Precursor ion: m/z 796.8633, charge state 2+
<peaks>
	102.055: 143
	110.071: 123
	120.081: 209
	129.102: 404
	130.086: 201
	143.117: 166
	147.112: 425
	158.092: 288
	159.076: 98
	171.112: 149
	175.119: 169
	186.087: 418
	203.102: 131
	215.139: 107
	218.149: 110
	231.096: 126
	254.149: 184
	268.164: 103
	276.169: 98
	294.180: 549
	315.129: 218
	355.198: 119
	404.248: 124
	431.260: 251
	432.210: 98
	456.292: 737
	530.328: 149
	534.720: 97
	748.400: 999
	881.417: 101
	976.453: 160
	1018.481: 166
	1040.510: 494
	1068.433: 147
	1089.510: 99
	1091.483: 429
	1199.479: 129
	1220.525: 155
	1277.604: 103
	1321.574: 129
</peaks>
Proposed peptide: ASITEN[Deamidated]GGAEEESVAK
How sure: 90%
Monoisotopic mass: 1591.7213 Da | Error: -5.8 ppm | Bond coverage: 8 of 15 | Source protein: Anon1A4 (Df31, O16043) | Protein positions: 40-55 | Organism: Drosophila melanogaster | Order not shown by the fragments: A1-S2, G7-E12, S13-V14
What each peak is: 102.055 imm. E | 129.102 y1-H2O | 130.086 y1-NH3 | 147.112 y1 | 159.076 b2 | 186.087 internal-GGA | 218.149 y2 | 254.149 b3-H2O | 315.129 internal-GGAE | 355.198 b4-H2O | 404.248 y4 | 976.453 y10 | 1091.483 y11 | 1220.525 y12 | 1321.574 y13

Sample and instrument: The sample analysed here came from Drosophila melanogaster. Digestion was done with trypsin. These are HCD spectra acquired on Q Exactive.